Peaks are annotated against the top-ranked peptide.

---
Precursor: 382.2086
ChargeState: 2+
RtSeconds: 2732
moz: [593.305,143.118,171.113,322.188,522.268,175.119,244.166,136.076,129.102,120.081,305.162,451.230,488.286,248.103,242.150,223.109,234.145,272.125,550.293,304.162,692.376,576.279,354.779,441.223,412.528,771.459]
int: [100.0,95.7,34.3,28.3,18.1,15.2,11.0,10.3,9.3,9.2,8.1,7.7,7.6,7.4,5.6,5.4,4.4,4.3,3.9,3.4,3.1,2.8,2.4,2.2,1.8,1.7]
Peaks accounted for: 175.119 -> y1; 322.188 -> y2; 451.230 -> y3; 522.268 -> y4; 593.305 -> y5; 692.376 -> y6; 171.113 -> b2; 242.150 -> b3; 305.162 -> y2-NH3; 576.279 -> y5-NH3; 143.118 -> a2; 272.125 -> int(AAE); 120.081 -> immonium F
Peptide: AVAAEFR
Reliability: 99%
PTMs: none | Formula: C34H54N10O10 | Precursor error: +0.3 ppm | Matched intensity: 82% | Backbone bonds with an ion: 6 of 6 | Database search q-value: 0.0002 | From protein: Transcriptional regulator protein Pur-beta (PURB, Q96QR8) | Position in protein: 78-84 | Taxon: Homo sapiens | Order taken from the database: none

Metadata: The biological source of the sample is Homo sapiens. Conditions of this sample: strain: MDA-MB-231; material: cell lysate; extract: RNA pull-down with biotinylated antisense probe, on-bead tryptic digest. Cleavage enzyme: trypsin. Instrument: Orbitrap Exploris 480 (fragmentation by HCD).